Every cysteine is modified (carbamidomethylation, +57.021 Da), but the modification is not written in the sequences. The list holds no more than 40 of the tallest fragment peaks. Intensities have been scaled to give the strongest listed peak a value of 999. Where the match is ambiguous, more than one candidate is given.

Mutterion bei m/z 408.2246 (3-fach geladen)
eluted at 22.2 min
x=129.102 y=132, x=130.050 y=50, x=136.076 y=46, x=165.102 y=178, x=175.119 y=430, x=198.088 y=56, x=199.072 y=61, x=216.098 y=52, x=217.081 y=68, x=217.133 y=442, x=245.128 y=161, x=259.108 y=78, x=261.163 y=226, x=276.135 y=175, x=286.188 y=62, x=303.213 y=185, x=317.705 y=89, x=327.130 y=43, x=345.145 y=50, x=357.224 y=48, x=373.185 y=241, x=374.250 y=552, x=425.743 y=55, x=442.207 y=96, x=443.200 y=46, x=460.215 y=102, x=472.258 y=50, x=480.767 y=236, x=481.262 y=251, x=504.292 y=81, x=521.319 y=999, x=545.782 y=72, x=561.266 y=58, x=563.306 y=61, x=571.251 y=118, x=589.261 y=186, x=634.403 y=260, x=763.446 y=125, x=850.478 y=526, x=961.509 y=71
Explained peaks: 175.119 is y1 | 303.213 is y2 | 374.250 is y3 | 521.319 is y4 | 261.163 is y4^2 | 634.403 is y5 | 317.705 is y5^2 | 763.446 is y6 | 850.478 is y7 | 425.743 is y7^2 | 563.306 is y9^2 | 245.128 is b2 | 373.185 is b3 | 460.215 is b4 | 589.261 is b5 | 286.188 is y2-17 | 357.224 is y3-17 | 504.292 is y4-17 | 961.509 is y8-17 | 480.767 is y8-18^2 | 481.262 is y8-17^2 | 442.207 is b4-18 | 571.251 is b5-18 | 217.133 is a2 | 561.266 is a5 | 198.088 is int. QS-18 | 199.072 is int. SE-18 | 216.098 is int. QS | 217.081 is int. SE | 276.135 is int. FQ
Sequence: PFQSEIFAKR 0.50 / PFQSELFAKR 0.50
Measured neutral mass: 1221.652 Da

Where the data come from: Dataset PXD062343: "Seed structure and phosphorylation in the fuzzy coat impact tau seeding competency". Derived from Homo sapiens. Sample details: treatment: SAPK4 (MAPK13) kinase. The protein sample was treated with trypsin for digestion. Acquisition details: instrument Orbitrap Exploris 480, fragmentation HCD.